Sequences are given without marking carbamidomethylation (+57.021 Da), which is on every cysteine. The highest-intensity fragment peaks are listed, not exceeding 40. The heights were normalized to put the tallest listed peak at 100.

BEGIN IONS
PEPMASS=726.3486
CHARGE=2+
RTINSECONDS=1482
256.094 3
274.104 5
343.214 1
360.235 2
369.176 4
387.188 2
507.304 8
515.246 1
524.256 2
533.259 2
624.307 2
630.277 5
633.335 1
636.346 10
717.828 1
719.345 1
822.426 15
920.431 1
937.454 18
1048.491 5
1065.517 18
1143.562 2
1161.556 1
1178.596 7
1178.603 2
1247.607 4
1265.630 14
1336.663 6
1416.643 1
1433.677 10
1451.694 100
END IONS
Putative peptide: DASLQDWEFGKR - 99%
PTMs: none | Elemental formula: C64H94N18O21 | Calculated monoisotopic mass: 1450.6841 Da | Precursor error: -1.0 ppm | Matched intensity: 92% | Bond coverage: 9 of 11 | From protein: 182 kDa tankyrase-1-binding protein (Tnks1bp1, P58871) | Organism: Mus musculus | Neutral mass: 1450.683 Da | Residues whose order the peaks leave open: G10-R12
What each peak is: 256.094: b3-H2O, 274.104: b3, 360.235: y3, 369.176: b4-H2O, 387.188: b4, 507.304: y4, 515.246: b5, 524.256: y8-H2O^2+, 533.259: y8^2+, 624.307: y10-H2O^2+, 630.277: b6, 636.346: y5, 822.426: y6, 920.431: y7-NH3, 937.454: y7, 1048.491: y8-NH3, 1065.517: y8, 1178.596: y9, 1247.607: y10-H2O, 1265.630: y10, 1336.663: y11, 1451.694: precursor

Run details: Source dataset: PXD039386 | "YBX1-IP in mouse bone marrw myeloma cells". The sample originates from Mus musculus. Digestion of the proteins employed trypsin. Mass spectrometer: Q Exactive HF. Fragmentation method: CID.